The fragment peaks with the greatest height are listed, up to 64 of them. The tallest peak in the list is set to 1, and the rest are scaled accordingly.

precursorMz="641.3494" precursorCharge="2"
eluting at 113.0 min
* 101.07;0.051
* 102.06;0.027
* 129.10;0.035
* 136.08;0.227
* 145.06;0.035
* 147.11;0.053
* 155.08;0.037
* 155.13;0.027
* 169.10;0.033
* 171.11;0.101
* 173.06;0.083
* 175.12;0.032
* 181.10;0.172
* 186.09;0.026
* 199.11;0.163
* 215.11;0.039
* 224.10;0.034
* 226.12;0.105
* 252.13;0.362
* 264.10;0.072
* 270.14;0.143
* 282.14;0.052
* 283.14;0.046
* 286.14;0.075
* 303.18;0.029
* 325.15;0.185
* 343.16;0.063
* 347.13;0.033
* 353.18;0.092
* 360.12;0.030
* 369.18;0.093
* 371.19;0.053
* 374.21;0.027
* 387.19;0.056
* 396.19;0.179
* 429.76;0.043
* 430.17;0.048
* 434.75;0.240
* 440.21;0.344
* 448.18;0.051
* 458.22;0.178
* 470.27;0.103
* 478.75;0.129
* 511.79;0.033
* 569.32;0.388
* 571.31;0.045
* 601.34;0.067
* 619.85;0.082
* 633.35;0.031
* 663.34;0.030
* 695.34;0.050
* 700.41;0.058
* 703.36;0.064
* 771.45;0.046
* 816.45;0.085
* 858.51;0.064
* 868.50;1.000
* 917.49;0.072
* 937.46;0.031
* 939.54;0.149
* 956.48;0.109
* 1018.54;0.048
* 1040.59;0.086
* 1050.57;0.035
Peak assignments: b1 at 145.06, int AP at 169.10, int AV at 171.11, y1 at 175.12, int PT-H2O at 181.10, int PT at 199.11, b2-H2O at 224.10, int PTA-H2O at 252.13, int PTA at 270.14, y3 at 303.18, b3-H2O at 325.15, b3 at 343.16, y4 at 374.21, b4-H2O at 396.19, y9++ at 434.75, y10++ at 470.27, y11-H2O++ at 511.79, y12++ at 569.32, y6 at 601.34, b7-H2O at 663.34, y7 at 700.41, y8 at 771.45, y9 at 868.50, y10 at 939.54, y11 at 1040.59
Rank 1: [Carbamyl]-TPTAPAVNLAGAR
Match confidence: 99%
PTMs: carbamylation on the N-terminus
Calculated mass: 1280.6837 Da
Error: +0.4 ppm
Protein: Serine/arginine repetitive matrix protein 2 (SRRM2, Q9UQ35)
Residues: 2289-2301
Organism: Homo sapiens
Stretches of unproven order: N8-L9, G11-A12

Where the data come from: Source species: Homo sapiens. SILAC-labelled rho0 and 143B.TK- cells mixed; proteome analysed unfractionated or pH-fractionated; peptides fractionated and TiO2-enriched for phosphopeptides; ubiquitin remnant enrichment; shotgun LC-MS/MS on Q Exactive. Sample details: material: cells; strain: 143B.TK- and its rho0 derivative (mixed); method: SILAC labelling, Q Exactive; silac mix: rho0 cells versus parental 143B.TK- cells. enzyme=trypsin. Fragmented using HCD.